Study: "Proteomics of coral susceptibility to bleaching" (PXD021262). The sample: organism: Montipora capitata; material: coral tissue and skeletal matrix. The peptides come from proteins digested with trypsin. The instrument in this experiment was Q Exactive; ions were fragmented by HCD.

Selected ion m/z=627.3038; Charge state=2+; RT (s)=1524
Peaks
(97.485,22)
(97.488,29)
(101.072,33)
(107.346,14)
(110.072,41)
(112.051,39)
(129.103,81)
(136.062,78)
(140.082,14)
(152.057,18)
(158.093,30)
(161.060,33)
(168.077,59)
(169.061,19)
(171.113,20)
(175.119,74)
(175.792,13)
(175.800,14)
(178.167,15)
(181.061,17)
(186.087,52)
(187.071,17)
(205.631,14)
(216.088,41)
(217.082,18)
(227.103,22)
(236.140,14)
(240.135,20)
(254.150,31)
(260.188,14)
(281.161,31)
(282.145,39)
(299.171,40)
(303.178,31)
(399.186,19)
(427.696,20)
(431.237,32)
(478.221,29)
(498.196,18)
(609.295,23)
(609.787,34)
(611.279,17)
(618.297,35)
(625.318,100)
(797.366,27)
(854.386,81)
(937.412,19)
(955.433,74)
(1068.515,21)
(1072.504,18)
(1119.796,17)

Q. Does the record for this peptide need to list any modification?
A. The answer is no.

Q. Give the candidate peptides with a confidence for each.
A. QGLTGGDGHQQR (almost certain)

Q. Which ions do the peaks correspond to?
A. 101.072 (a(1)), 110.072 (imm(H)), 158.093 (a(2)), 168.077 (b(2)-H2O), 169.061 (b(2)-NH3), 171.113 (internal-GL), 175.119 (y(1)), 186.087 (b(2)), 281.161 (b(3)-H2O), 282.145 (b(3)-NH3), 299.171 (b(3)), 303.178 (y(2)), 399.186 (y(7)++), 427.696 (y(8)++), 431.237 (y(3)), 478.221 (y(9)++), 611.279 (b(7)-H2O), 618.297 (precursor-H2O++), 625.318 (y(5)), 797.366 (y(7)), 854.386 (y(8)), 955.433 (y(9)), 1068.515 (y(10))